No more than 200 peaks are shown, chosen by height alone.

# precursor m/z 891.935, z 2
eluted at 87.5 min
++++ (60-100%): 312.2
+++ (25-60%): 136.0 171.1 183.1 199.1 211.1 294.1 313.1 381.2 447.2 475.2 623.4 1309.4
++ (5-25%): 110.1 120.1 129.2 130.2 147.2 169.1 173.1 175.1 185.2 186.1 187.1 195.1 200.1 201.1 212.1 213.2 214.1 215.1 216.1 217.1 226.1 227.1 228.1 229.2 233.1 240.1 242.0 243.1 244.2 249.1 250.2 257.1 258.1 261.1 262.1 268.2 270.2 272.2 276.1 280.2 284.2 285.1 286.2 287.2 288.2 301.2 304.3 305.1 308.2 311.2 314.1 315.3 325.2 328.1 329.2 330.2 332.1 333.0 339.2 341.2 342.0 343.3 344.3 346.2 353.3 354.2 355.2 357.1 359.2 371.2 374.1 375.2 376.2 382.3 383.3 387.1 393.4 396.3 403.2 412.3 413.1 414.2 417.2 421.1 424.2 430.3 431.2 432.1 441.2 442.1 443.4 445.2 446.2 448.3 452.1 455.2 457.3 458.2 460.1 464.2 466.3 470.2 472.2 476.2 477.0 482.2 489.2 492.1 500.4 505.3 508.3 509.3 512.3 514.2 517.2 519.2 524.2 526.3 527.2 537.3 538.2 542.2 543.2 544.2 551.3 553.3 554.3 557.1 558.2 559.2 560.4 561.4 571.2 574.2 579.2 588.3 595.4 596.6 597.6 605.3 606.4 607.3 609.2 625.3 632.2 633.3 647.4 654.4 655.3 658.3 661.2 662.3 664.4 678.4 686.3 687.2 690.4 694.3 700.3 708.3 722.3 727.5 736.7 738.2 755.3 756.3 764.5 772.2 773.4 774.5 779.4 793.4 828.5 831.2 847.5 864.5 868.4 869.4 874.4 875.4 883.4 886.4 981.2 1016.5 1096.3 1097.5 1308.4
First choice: TPLYPDDILW[Dioxidation]NFEK [good, 90%]
Mods: dioxidation on W10 | Bonds covered: 8 of 13 | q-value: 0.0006 | Residues whose order the peaks leave open: T1-P2, P5-I8, N11-F12
Explained peaks: 147.2 (y1); 276.1 (y2); 537.3 (y4); 755.3 (y5); 868.4 (y6); 199.1 (b2); 312.2 (b3); 475.2 (b4); 727.5 (y11-H2O++); 294.1 (b3-H2O); 554.3 (b5-H2O); 171.1 (a2); 284.2 (a3); 447.2 (a4); 120.1 (Imm-F); 136.0 (Imm-Y); 756.3 (y5 13C); 869.4 (y6 13C)

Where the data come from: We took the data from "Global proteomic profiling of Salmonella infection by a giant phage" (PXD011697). Taxon: Salmonella phage SPN3US. Experimental condition: material: cells; medium: M9CA medium with glucose. Digest: trypsin. The instrument was Orbitrap Fusion Lumos. Fragment masses are of low resolution, good to about 0.5 m/z.